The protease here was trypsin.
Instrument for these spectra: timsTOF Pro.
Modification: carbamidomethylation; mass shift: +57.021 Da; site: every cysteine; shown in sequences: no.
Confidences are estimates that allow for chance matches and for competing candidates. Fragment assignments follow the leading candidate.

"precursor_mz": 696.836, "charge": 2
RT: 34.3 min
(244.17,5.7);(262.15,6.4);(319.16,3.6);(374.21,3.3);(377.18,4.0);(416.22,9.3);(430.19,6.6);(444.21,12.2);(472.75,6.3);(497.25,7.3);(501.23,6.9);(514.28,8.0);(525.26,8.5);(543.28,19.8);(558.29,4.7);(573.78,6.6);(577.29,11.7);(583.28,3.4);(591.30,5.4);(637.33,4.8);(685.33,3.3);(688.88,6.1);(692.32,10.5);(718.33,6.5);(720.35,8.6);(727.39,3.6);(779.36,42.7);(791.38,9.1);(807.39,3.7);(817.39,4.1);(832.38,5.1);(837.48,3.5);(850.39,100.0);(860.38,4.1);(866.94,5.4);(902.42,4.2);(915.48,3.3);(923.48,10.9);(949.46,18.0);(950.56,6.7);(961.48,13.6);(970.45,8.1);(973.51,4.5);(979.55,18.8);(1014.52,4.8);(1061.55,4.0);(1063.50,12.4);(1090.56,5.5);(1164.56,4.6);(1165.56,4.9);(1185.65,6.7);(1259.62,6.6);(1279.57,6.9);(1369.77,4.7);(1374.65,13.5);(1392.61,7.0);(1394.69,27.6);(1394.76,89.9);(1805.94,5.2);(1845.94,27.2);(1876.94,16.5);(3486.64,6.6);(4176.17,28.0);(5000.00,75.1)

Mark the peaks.
262.15,y(2)+
377.18,y(3)+
416.22,a(4)+
430.19,internal-DTNV
444.21,b(4)+
525.26,b(5)-H2O+
543.28,b(5)+
573.78,y(11)-H2O++
577.29,y(5)+
692.32,y(6)+
779.36,y(7)+
832.38,y(8)-H2O+
850.39,y(8)+
949.46,y(9)+
1063.50,y(10)+
1164.56,y(11)+
1165.56,y(11)+ isotope
1279.57,y(12)+

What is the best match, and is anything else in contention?
IDTNVASDSIDSR (prob. 0.99)

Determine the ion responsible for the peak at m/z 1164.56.
m/z 1164.56 = y(11)+; the last 11 residues (TNVASDSIDSR), charge 1+.